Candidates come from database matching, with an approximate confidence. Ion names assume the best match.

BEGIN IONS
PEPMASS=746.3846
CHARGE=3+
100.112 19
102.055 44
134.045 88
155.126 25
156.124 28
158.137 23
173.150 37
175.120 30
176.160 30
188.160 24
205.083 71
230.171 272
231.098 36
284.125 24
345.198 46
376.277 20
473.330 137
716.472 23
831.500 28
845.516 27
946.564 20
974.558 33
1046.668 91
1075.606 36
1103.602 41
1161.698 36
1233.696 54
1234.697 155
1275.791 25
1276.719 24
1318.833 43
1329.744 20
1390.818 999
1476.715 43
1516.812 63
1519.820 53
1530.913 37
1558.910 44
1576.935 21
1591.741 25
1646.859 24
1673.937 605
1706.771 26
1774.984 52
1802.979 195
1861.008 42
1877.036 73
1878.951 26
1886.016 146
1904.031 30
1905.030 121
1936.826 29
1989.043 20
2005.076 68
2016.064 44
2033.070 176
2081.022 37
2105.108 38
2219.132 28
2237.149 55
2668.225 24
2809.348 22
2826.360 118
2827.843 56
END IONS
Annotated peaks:
m/z 134.045: y1
m/z 205.083: y2
m/z 345.198: b1
m/z 831.500: b3
m/z 1275.791: b5
m/z 1390.818: b6
m/z 1558.910: b8
m/z 1673.937: b9
m/z 1802.979: b10
m/z 1904.031: b11
m/z 2033.070: b12
m/z 1886.016: b11-H2O
m/z 1530.913: a8
m/z 1774.984: a10
m/z 2005.076: a12
m/z 2237.149: precursor
m/z 231.098: int. ET
m/z 284.125: int. DPA
m/z 102.055: E immonium
m/z 230.171: cleaved tag
Best candidate: [+229.1629]-N[+0.9840]K[+229.1629]ESK[+229.1629]DPADETEAD
Match probability: 99%
Formula: C85[13C]12H156N19[15N]3O37; Precursor error: +0.2 ppm; Matched intensity: 61%; From protein: Stathmin (STMN1, P16949); Residues: 136-149; Organism: Homo sapiens; Observed mass: 2236.132 Da; Residues whose order the peaks leave open: K2-E3, S4-K5, P7-A8

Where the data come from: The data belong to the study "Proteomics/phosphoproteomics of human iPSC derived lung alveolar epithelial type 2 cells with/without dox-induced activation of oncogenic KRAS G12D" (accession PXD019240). Taxonomy: Homo sapiens. The sample: strain: iPSC line with NKX2-1 GFP and SFTPC tdTomato reporters; material: iPSC-derived alveolar epithelial type 2 cells; genotype: doxycycline-inducible KRAS G12D in AAVS1; extract: whole proteome; tmt mix: doxycycline vs vehicle. Proteolysis was carried out with trypsin. Instrument = Q Exactive HF-X. Peaks come from MaxQuant's processed lists, in which most multiply charged fragments are given as 1+.